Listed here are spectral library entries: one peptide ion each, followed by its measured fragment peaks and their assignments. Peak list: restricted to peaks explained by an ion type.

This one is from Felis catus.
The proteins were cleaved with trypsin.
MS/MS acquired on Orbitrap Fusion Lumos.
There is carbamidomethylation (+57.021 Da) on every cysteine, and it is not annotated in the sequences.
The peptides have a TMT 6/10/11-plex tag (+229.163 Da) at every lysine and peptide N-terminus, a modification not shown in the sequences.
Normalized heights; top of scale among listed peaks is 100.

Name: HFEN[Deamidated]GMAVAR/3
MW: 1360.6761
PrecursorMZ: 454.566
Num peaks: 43
102.055 8 imm. E
104.053 8 imm. M
110.071 3 imm. H
120.080 71 imm. F
143.118 3 internal-AV-CO
158.092 5 y1-NH3
171.112 4 internal-AV
175.118 18 y1
184.118 8 b1 2+
189.069 2 internal-GM
203.084 2 internal-MA
229.129 9 y2-NH3
230.170 29 cleaved tag
246.156 10 y2
249.123 4 internal-FE-CO
257.652 5 b2 2+
260.106 4 internal-GMA
277.118 3 internal-FE
304.096 2 internal-N[Deamidated]GM
322.173 11 b3 2+
328.197 3 y3-NH3
339.234 18 a1
345.224 14 y3
367.228 100 b1
370.681 3 b4-H2O 2+
375.133 3 internal-N[Deamidated]GMA
379.687 5 b4 2+
399.192 4 b5-H2O 2+
408.197 7 b5 2+
416.261 35 y4
486.302 5 a2
514.297 19 b2
547.301 12 y5
604.322 41 y6
615.344 3 a3
643.339 11 b3
702.323 5 y7-NH3
719.349 32 y7
758.364 3 b4
787.390 4 a5
815.386 11 b5
830.380 5 y8-H2O
848.390 7 y8
Match probability: 99%

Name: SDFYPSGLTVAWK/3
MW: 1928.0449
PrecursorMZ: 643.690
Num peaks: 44
120.081 2 imm. F
136.075 7 imm. Y
143.118 3 internal-GL-CO
157.097 2 internal-PS-CO
159.091 5 imm. W
167.081 4 internal-PS-H2O
171.113 2 internal-GL
173.128 6 internal-TV-CO
185.092 2 internal-PS
201.123 4 internal-TV
224.103 9 internal-PSG-H2O
230.170 11 cleaved tag
242.113 4 internal-PSG
254.150 7 internal-GLT-H2O
272.160 3 internal-GLT
273.168 4 y2-NH3 2+
317.202 2 b1
355.198 2 internal-PSGL
376.275 39 y1
432.229 16 b2
456.245 3 internal-PSGLT
545.331 2 y2-NH3
551.302 4 a3
562.355 62 y2
579.297 33 b3
633.392 62 y3
714.365 15 a4
724.348 2 b4-H2O
732.460 16 y4
742.360 100 b4
833.507 12 y5
839.407 2 b5
898.445 2 a6
908.434 3 b6-H2O
926.444 14 b6
955.470 2 a7
965.454 6 b7-H2O
983.465 42 b7
1003.618 2 y7
1068.553 6 a8
1096.548 9 b8
1179.586 17 b9-H2O
1197.596 4 b9
1367.708 2 b11
Match probability: 99%